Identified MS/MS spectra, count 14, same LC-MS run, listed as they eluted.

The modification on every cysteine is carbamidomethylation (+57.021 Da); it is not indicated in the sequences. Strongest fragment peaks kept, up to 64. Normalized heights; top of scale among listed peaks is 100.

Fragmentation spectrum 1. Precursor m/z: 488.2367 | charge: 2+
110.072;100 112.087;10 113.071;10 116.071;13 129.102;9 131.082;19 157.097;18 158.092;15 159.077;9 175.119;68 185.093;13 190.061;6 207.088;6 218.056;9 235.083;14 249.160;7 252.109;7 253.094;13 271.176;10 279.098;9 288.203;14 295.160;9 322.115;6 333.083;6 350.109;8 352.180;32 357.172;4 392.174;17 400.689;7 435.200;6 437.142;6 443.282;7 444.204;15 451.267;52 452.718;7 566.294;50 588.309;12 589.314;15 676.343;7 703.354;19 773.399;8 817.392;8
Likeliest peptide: ASNHDYLR [99%]
Precursor mass error: +1.9 ppm
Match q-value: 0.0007
Order not fixed by the main ion series: none
Matched peaks: 110.072 -> Imm-H; 112.087 -> Imm-R-NH3; 131.082 -> a2; 158.092 -> y1-NH3; 159.077 -> b2; 175.119 -> y1; 252.109 -> internal-NH; 253.094 -> internal-HD; 271.176 -> y2-NH3; 279.098 -> internal-DY; 288.203 -> y2; 352.180 -> y5^2; 400.689 -> y6-NH3^2; 444.204 -> y7-NH3^2; 451.267 -> y3; 452.718 -> y7^2; 566.294 -> y4; 703.354 -> y5; 817.392 -> y6

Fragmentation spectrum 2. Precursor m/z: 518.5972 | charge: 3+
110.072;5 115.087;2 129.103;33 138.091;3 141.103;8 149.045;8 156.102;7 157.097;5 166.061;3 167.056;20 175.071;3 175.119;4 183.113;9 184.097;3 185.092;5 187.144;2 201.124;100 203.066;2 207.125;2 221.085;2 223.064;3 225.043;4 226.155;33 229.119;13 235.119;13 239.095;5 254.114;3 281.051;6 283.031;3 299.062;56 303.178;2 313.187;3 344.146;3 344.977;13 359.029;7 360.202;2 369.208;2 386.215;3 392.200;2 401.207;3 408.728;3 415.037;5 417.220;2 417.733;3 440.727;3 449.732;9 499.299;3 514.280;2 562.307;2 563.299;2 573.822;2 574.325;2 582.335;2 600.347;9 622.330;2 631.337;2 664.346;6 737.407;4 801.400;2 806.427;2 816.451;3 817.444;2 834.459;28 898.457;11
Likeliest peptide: DLDSPKPHTLM[Oxidation]QR [99%]
Precursor mass error: +1.9 ppm
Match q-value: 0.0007
Order not fixed by the main ion series: D1-L2, P5-K6, L10-M11
Matched peaks: 110.072 -> Imm-H; 175.119 -> y1; 201.124 -> a2; 229.119 -> b2; 303.178 -> y2; 313.187 -> internal-SPK; 344.146 -> b3; 369.208 -> y6-CH4SO^2; 386.215 -> y3-CH4SO; 392.200 -> y6-H2O^2; 401.207 -> y6^2; 417.733 -> y7-CH4SO^2; 440.727 -> y7-H2O^2; 449.732 -> y7^2; 499.299 -> y4-CH4SO; 562.307 -> y9^2; 563.299 -> y4; 600.347 -> y5-CH4SO; 664.346 -> y5; 737.407 -> y6-CH4SO; 801.400 -> y6; 834.459 -> y7-CH4SO; 898.457 -> y7

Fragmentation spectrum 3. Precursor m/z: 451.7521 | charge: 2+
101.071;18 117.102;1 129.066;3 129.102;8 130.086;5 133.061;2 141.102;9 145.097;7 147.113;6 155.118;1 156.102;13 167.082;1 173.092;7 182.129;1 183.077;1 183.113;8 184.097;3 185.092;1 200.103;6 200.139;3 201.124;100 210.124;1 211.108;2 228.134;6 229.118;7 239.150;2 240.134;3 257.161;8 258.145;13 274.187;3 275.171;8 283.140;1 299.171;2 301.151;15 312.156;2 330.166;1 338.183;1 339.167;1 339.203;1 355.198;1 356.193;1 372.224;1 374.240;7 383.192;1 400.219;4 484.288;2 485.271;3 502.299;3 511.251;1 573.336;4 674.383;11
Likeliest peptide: DITAQVQK [99%]
Precursor mass error: +3.0 ppm
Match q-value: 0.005
Order not fixed by the main ion series: D1-I2
Matched peaks: 101.071 -> Imm-Q; 129.102 -> y1-H2O; 130.086 -> y1-NH3; 145.097 -> internal-TA-CO; 147.113 -> y1; 173.092 -> internal-TA; 200.103 -> internal-AQ; 200.139 -> internal-QV-CO; 201.124 -> a2; 211.108 -> b2-H2O; 228.134 -> internal-QV; 229.118 -> b2; 257.161 -> y2-H2O; 258.145 -> y2-NH3; 275.171 -> y2; 283.140 -> internal-TAQ-H2O; 299.171 -> internal-AQV; 301.151 -> internal-TAQ; 312.156 -> b3-H2O; 330.166 -> b3; 356.193 -> internal-QVQ; 374.240 -> y3; 383.192 -> b4-H2O; 400.219 -> internal-TAQV; 484.288 -> y4-H2O; 485.271 -> y4-NH3; 502.299 -> y4; 511.251 -> b5-H2O; 573.336 -> y5; 674.383 -> y6

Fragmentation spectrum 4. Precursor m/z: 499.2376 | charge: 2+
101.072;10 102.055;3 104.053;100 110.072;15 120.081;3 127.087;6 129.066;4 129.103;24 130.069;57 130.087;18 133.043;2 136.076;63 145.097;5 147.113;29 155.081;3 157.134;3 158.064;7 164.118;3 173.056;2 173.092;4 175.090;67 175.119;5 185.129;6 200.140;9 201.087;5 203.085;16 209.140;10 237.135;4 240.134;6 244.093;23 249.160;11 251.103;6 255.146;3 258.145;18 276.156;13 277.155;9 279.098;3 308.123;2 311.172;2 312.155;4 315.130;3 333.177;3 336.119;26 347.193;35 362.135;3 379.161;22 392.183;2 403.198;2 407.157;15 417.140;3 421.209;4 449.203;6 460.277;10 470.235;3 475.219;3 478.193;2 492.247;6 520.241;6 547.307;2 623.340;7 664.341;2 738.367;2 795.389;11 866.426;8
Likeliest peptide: MAGDYIAEK [99%]
Precursor mass error: +2.0 ppm
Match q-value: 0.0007
Order not fixed by the main ion series: none
Matched peaks: 101.072 -> internal-AG-CO; 102.055 -> Imm-E; 104.053 -> Imm-M; 129.066 -> internal-AG; 129.103 -> y1-H2O; 130.087 -> y1-NH3; 136.076 -> Imm-Y; 147.113 -> y1; 157.134 -> internal-IA-CO; 173.056 -> internal-GD; 173.092 -> internal-AE-CO; 175.090 -> a2; 185.129 -> internal-IA; 201.087 -> internal-AE; 203.085 -> b2; 244.093 -> internal-AGD; 249.160 -> internal-YI-CO; 251.103 -> internal-DY-CO; 258.145 -> y2-H2O; 276.156 -> y2; 277.155 -> internal-YI; 279.098 -> internal-DY; 336.119 -> internal-GDY; 347.193 -> y3; 392.183 -> internal-DYI; 407.157 -> internal-AGDY; 449.203 -> internal-GDYI; 460.277 -> y4; 623.340 -> y5; 738.367 -> y6; 795.389 -> y7; 866.426 -> y8

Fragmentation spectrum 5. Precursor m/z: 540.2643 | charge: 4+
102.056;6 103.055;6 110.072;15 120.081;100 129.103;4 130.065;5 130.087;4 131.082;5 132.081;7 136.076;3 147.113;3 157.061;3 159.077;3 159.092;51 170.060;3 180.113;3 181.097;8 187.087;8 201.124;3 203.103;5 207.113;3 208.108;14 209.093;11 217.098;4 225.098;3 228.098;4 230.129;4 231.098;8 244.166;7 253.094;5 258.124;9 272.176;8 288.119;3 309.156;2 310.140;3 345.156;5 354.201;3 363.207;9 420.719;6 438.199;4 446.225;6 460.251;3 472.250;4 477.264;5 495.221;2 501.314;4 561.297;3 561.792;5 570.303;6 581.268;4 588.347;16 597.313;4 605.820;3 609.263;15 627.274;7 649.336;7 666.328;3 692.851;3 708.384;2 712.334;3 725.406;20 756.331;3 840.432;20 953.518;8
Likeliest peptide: QPTEGNFSSAWIDHSTRPK [99%]
Precursor mass error: +1.9 ppm
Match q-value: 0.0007
Order not fixed by the main ion series: Q1-N6, T16-R17
Matched peaks: 102.056 -> Imm-E; 110.072 -> Imm-H; 120.081 -> Imm-F; 129.103 -> y1-H2O; 130.087 -> y1-NH3; 131.082 -> internal-SA-CO; 147.113 -> y1; 159.077 -> internal-SA; 159.092 -> Imm-W; 203.103 -> internal-TE-CO; 208.108 -> b2-H2O; 209.093 -> b2-NH3; 225.098 -> internal-HS; 230.129 -> internal-AW-CO; 231.098 -> internal-TE; 244.166 -> y2; 253.094 -> internal-DH; 258.124 -> internal-AW; 288.119 -> internal-TEG; 309.156 -> b3-H2O; 310.140 -> b3-NH3; 345.156 -> internal-SAW; 354.201 -> y6-H2O^2; 363.207 -> y6^2; 420.719 -> y7^2; 438.199 -> b4-H2O; 477.264 -> y8^2; 495.221 -> b5-H2O; 501.314 -> y4; 561.297 -> y9-H2O^2; 561.792 -> y9-NH3^2; 570.303 -> y9^2; 588.347 -> y5; 597.313 -> y10-NH3^2; 605.820 -> y10^2; 609.263 -> b6-H2O; 627.274 -> b6; 649.336 -> y11^2; 692.851 -> y12^2; 708.384 -> y6-NH3; 725.406 -> y6; 756.331 -> b7-H2O; 840.432 -> y7; 953.518 -> y8

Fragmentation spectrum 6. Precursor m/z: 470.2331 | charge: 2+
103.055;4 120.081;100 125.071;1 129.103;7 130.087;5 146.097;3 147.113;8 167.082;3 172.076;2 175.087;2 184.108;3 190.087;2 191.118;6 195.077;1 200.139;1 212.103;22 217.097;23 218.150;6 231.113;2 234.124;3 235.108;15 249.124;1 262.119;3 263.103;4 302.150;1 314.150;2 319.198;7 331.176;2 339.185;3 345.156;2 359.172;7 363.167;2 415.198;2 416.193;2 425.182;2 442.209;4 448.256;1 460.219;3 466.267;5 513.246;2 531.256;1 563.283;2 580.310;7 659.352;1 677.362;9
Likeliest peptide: FDPNFTAK [99%]
Precursor mass error: +2.0 ppm
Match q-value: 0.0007
Order not fixed by the main ion series: F1-D2
Matched peaks: 120.081 -> Imm-F; 129.103 -> y1-H2O; 130.087 -> y1-NH3; 147.113 -> y1; 184.108 -> internal-PN-CO; 200.139 -> y2-H2O; 212.103 -> internal-PN; 218.150 -> y2; 231.113 -> internal-FT-H2O; 234.124 -> internal-NF-CO; 235.108 -> a2; 249.124 -> internal-FT; 262.119 -> internal-NF; 263.103 -> b2; 319.198 -> y3; 339.185 -> y6^2; 345.156 -> internal-NFT-H2O; 359.172 -> internal-PNF; 363.167 -> internal-NFT; 448.256 -> y4-H2O; 460.219 -> internal-PNFT; 466.267 -> y4; 531.256 -> internal-PNFTA; 563.283 -> y5-NH3; 580.310 -> y5; 659.352 -> y6-H2O; 677.362 -> y6

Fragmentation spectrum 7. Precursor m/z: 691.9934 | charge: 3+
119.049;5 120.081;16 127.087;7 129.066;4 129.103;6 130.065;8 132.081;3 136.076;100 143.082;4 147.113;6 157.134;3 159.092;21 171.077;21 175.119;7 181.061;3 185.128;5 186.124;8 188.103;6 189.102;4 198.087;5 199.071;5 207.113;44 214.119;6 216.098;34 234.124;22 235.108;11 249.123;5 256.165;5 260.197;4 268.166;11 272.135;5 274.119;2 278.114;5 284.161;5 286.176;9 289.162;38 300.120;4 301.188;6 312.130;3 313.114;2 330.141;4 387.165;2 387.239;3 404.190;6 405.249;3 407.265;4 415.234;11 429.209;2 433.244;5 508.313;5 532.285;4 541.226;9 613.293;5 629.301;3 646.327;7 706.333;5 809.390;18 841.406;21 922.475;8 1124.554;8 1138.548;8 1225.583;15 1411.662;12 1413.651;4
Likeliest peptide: AYNTNVWSSEIYNKDNR [99%]
Precursor mass error: +1.5 ppm
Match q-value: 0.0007
Order not fixed by the main ion series: A1-Y2, N3-V6, S9-E10
Matched peaks: 136.076 -> Imm-Y; 159.092 -> Imm-W; 175.119 -> y1; 186.124 -> internal-NV-CO; 188.103 -> internal-NT-CO; 198.087 -> internal-NT-H2O; 207.113 -> a2; 214.119 -> internal-NV; 216.098 -> internal-NT; 235.108 -> b2; 272.135 -> y2-NH3; 274.119 -> internal-WS; 278.114 -> internal-YN; 289.162 -> y2; 312.130 -> internal-NTN-H2O; 330.141 -> internal-NTN; 387.165 -> y3-NH3; 404.190 -> y3; 429.209 -> internal-NTNV; 532.285 -> y4; 613.293 -> y10^2; 629.301 -> y5-NH3; 646.327 -> y5; 706.333 -> y11^2; 809.390 -> y6; 922.475 -> y7; 1138.548 -> y9; 1225.583 -> y10; 1411.662 -> y11

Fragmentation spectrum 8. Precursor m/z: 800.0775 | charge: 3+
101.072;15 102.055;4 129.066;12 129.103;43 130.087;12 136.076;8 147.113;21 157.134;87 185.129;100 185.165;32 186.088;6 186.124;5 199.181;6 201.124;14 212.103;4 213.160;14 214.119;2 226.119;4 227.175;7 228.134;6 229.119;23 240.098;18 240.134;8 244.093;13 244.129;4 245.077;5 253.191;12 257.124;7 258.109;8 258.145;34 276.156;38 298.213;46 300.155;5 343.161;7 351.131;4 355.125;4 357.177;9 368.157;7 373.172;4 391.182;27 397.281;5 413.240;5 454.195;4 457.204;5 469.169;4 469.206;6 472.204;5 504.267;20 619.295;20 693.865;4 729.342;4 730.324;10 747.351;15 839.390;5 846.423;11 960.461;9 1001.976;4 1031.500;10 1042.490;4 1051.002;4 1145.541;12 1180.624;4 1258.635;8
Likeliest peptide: ALIVEQQDDKLNANVQDIDEK [99%]
Precursor mass error: +3.5 ppm
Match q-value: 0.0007
Order not fixed by the main ion series: A1-L2, E5-D9
Matched peaks: 101.072 -> Imm-Q; 102.055 -> Imm-E; 129.103 -> y1-H2O; 130.087 -> y1-NH3; 147.113 -> y1; 157.134 -> a2; 185.129 -> b2; 185.165 -> internal-IV-CO; 186.088 -> internal-NA; 186.124 -> internal-NV-CO; 199.181 -> internal-LI-CO; 201.124 -> internal-VE-CO; 213.160 -> internal-IV; 214.119 -> internal-NV; 227.175 -> internal-LI; 228.134 -> internal-LN; 229.119 -> internal-VE; 240.098 -> internal-EQ-H2O; 244.093 -> internal-QD; 244.129 -> internal-DK; 245.077 -> internal-DE; 257.124 -> internal-QQ; 258.109 -> internal-EQ; 258.145 -> y2-H2O; 276.156 -> y2; 298.213 -> b3; 343.161 -> internal-VQD; 357.177 -> internal-VEQ; 373.172 -> y3-H2O; 391.182 -> y3; 397.281 -> b4; 457.204 -> internal-NVQD; 472.204 -> internal-QDID; 504.267 -> y4; 619.295 -> y5; 693.865 -> y12^2; 729.342 -> y6-H2O; 730.324 -> y6-NH3; 747.351 -> y6; 846.423 -> y7; 960.461 -> y8; 1031.500 -> y9; 1042.490 -> y18-NH3^2; 1051.002 -> y18^2; 1145.541 -> y10; 1258.635 -> y11

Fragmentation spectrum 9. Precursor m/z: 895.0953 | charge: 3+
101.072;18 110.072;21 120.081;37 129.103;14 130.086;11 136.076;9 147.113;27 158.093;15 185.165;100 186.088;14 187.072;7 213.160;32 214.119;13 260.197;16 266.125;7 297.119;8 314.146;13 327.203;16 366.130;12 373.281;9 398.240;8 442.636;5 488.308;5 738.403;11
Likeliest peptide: LVNAQFSQHQESEADNFSYDLLK [90%]
Precursor mass error: +2.9 ppm
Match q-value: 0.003
Order not fixed by the main ion series: L1-V2, Q5-F17, S18-Y19
Matched peaks: 101.072 -> Imm-Q; 110.072 -> Imm-H; 120.081 -> Imm-F; 129.103 -> y1-H2O; 130.086 -> y1-NH3; 136.076 -> Imm-Y; 147.113 -> y1; 158.093 -> internal-NA-CO; 185.165 -> a2; 186.088 -> internal-NA; 187.072 -> internal-AD; 213.160 -> b2; 214.119 -> internal-VN; 260.197 -> y2; 266.125 -> internal-QH; 314.146 -> internal-NAQ; 327.203 -> b3; 366.130 -> internal-SYD; 373.281 -> y3; 398.240 -> b4; 488.308 -> y4; 738.403 -> y6

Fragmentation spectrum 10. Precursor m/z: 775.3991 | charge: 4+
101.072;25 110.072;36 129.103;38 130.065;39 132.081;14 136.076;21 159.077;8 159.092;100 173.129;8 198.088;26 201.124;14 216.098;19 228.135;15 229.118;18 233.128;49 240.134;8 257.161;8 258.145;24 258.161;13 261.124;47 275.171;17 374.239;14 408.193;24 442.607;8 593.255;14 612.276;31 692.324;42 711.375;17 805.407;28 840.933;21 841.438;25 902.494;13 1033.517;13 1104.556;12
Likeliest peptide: KEGYDVILDANTVPYFADGKDITAQVQK [90%]
Precursor mass error: +2.1 ppm
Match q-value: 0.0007
Order not fixed by the main ion series: K1-E2, G3-D5, L8-D9, N11-V13, P14-K20, D21-Q25, Q27-K28
Matched peaks: 101.072 -> Imm-Q; 129.103 -> y1-H2O; 136.076 -> Imm-Y; 240.134 -> b2-H2O; 257.161 -> y2-H2O; 258.145 -> b2; 275.171 -> y2; 374.239 -> y3; 408.193 -> internal-PYF; 593.255 -> b5; 692.324 -> b6; 805.407 -> b7; 840.933 -> y15^2; 841.438 -> y15^2 iso1; 902.494 -> y8; 1033.517 -> b9; 1104.556 -> b10

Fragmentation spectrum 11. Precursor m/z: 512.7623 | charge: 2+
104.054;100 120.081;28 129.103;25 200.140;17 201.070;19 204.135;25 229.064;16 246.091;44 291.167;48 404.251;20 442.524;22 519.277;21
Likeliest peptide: MNLFDLSGK [99%]
Precursor mass error: +4.0 ppm
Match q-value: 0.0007
Order not fixed by the main ion series: M1-N2, L3-F4, G8-K9
Matched peaks: 104.054 -> Imm-M; 120.081 -> Imm-F; 129.103 -> y1-H2O; 204.135 -> y2; 229.064 -> b2-NH3; 246.091 -> b2; 291.167 -> y3; 404.251 -> y4; 519.277 -> y5

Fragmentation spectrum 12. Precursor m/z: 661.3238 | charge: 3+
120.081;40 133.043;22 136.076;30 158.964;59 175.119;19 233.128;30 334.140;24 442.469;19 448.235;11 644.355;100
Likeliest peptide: EGFVVLPYCSADPVLCR [90%]
Precursor mass error: +2.9 ppm
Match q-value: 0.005
Order not fixed by the main ion series: E1-F3, V4-D12, P13-V14, L15-C16
Matched peaks: 120.081 -> Imm-F; 133.043 -> Imm-C(cam); 136.076 -> Imm-Y; 175.119 -> y1; 334.140 -> b3; 448.235 -> y3; 644.355 -> y5

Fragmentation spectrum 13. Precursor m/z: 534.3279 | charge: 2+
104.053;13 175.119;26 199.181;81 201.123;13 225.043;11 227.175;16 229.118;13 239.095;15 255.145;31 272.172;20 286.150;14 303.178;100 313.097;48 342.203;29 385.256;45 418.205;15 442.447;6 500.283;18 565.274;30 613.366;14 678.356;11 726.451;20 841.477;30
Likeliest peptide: ILDLLDIPR [99%]
Precursor mass error: +2.4 ppm
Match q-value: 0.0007
Order not fixed by the main ion series: none
Matched peaks: 175.119 -> y1; 199.181 -> a2; 201.123 -> internal-LD-CO; 227.175 -> b2; 229.118 -> internal-LD; 255.145 -> y2-NH3; 272.172 -> y2; 342.203 -> b3; 385.256 -> y3; 500.283 -> y4; 613.366 -> y5; 726.451 -> y6; 841.477 -> y7

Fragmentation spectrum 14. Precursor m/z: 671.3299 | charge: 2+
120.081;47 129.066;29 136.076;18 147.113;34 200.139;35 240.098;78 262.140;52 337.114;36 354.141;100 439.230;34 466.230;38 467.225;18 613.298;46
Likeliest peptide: [Gln->pyro-Glu]-QQNIVYFGFDK [99%]
Precursor mass error: +3.8 ppm
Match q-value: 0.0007
Order not fixed by the main ion series: Q1-Q2, V5-Y6, G8-F9
Matched peaks: 120.081 -> Imm-F; 136.076 -> Imm-Y; 147.113 -> y1; 240.098 -> b2; 262.140 -> y2; 337.114 -> b3-NH3; 354.141 -> b3; 439.230 -> a4; 466.230 -> y4; 467.225 -> b4; 613.298 -> y5

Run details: Protease for the digest: trypsin. Source instrument: Q Exactive.